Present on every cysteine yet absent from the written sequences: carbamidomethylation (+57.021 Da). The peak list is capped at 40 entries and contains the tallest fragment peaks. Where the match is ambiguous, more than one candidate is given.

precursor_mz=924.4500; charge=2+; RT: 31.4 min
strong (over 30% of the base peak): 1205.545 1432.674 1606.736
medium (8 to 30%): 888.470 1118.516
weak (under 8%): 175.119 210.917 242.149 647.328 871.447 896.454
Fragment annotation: y(1) +R 175.119 | y(5) 647.328 | y(7) +QI 888.470 | y(9) +DD 1118.516 | y(10) +S 1205.545 | y(13) +GGL 1432.674 | y(15) +SS 1606.736 | b(2) +IQ 242.149 | y(7)-NH3 871.447
Call: IQSSGGLSDDQINQMVR
Confidence: fairly high, 90%
Other possibilities: none close
Calculated mass: 1846.8843 Da | Mass error: +0.6 ppm | Intensity explained: 97% | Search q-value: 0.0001 | Protein match: Uncharacterized protein (CHLRE_09g393200v5, A0A2K3DDD4) | Species: Chlamydomonas reinhardtii | Neutral mass: 1846.885 Da | Residues whose order the peaks leave open: I1-Q2, G5-L7, Q11-I12, N13-V16

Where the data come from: Origin (species): Chlamydomonas reinhardtii. Conditions of this sample: material: cells, membrane-enriched pellet; treatment: UV-B; time: 16 h; medium: High Salt Medium. Proteolysis was carried out with trypsin. Note that the instrument was Q Exactive HF.